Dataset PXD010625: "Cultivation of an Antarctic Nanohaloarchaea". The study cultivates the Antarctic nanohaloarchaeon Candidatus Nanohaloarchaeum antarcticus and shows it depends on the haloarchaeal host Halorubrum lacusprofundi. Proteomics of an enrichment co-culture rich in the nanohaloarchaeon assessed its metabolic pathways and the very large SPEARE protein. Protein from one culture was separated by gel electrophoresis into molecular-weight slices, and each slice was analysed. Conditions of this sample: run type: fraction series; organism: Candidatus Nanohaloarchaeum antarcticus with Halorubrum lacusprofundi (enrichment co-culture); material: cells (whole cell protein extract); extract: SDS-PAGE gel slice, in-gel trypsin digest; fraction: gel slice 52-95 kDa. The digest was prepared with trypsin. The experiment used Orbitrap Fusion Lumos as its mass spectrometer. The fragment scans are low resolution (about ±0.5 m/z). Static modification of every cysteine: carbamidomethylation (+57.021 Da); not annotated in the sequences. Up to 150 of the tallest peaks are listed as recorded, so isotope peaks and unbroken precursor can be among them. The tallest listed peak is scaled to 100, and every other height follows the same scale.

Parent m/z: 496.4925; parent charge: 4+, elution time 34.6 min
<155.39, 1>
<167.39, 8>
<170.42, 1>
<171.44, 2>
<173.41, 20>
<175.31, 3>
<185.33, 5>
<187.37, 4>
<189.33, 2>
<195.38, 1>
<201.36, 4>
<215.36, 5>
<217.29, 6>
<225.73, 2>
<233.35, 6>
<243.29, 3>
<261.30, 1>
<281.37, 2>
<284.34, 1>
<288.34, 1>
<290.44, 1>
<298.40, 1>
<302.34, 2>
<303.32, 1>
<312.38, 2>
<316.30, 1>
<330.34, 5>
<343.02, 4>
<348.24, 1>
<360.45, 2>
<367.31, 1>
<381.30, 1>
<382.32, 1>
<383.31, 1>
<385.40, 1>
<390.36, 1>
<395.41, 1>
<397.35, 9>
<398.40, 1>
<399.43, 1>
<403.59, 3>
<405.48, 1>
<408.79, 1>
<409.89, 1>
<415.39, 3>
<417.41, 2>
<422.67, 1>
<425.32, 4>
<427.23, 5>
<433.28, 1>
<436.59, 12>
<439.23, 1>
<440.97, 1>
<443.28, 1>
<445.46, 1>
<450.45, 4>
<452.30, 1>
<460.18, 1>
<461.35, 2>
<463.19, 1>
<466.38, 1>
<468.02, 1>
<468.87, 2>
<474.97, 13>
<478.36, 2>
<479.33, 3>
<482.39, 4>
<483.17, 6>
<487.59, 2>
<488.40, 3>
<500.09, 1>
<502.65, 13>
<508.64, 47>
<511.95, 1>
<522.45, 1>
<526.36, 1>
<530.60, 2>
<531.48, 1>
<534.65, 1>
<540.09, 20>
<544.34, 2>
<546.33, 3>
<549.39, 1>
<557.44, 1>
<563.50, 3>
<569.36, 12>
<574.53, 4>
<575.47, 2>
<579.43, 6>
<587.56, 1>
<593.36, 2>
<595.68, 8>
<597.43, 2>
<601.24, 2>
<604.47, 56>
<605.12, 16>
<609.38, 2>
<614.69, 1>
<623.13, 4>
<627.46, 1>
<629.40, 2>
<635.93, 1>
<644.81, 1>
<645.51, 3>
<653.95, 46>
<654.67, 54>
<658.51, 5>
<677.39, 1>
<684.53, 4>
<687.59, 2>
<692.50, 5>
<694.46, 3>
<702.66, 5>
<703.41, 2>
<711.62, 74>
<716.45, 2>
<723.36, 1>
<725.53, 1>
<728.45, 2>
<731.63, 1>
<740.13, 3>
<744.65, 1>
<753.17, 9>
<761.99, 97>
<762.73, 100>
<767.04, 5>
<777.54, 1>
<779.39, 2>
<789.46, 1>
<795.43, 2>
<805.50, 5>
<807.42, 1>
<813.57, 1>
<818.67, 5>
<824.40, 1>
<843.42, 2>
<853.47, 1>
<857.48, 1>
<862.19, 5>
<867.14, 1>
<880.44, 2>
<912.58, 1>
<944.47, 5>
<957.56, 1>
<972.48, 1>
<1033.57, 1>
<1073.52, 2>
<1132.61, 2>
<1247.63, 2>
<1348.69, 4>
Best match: EMSITDVEDRLDEFKR
Assignment confidence: secure, 99%
Chemical formula: C83H135N23O31S
Intensity explained: 46%
Bonds covered: 9 of 15
Residues the ladder does not order: E1-M2, D9-D12, F14-R16
Matched peaks:
m/z 450.45: y3
m/z 579.43: y4
m/z 540.09: y8++
m/z 604.47: y9++
m/z 653.95: y10++
m/z 436.59: y10+++
m/z 711.62: y11++
m/z 474.97: y11+++
m/z 761.99: y12++
m/z 508.64: y12+++
m/z 818.67: y13++
m/z 862.19: y14++
m/z 461.35: b4
m/z 397.35: y9-H2O+++
m/z 753.17: y12-H2O++
m/z 544.34: b5-H2O
m/z 569.36: y14-H2O+++ or y14-NH3+++